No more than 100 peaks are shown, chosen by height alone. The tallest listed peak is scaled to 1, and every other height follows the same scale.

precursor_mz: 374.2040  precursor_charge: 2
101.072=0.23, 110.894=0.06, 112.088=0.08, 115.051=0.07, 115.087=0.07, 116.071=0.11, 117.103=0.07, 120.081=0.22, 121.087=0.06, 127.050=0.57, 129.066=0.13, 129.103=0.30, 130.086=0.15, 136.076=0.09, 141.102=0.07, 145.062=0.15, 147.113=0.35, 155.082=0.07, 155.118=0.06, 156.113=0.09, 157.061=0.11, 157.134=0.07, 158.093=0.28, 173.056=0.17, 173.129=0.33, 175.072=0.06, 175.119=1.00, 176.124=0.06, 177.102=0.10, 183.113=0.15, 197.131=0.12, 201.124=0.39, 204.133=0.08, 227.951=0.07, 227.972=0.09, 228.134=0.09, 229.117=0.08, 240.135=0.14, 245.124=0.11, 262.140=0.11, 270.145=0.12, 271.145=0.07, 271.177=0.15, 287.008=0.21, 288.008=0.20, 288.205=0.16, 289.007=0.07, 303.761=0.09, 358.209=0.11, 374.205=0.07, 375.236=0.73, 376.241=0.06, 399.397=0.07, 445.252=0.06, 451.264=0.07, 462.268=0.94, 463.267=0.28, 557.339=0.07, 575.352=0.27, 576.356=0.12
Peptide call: GDLSSLR (85%); else something unlisted (15%)
Formula: C30H54N10O12 | Calculated monoisotopic mass: 746.3923 Da | Mass error: +1.6 ppm | Intensity explained: 37% | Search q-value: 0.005 | Measured neutral mass: 746.393 Da | Order taken from the database: G1-D2
Fragment annotation: 175.119 is y1, 462.268 is y4, 463.267 is y4 M+1, 158.093 is y1-NH3, 575.352 is y5, 173.056 is b2, 288.205 is y2, 271.177 is y2-NH3, 145.062 is a2, 576.356 is y5 M+1, 358.209 is y3-NH3, 112.088 is imm R-NH3, 557.339 is y5-H2O, 374.205 is precursor 2+, 176.124 is y1 M+1

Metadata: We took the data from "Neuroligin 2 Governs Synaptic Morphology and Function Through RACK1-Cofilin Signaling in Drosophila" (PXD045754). This sample is of Drosophila melanogaster origin. Experimental condition: extract: affinity pull-down. Proteolysis was carried out with trypsin. Fragmentation by HCD; spectra measured on Q Exactive.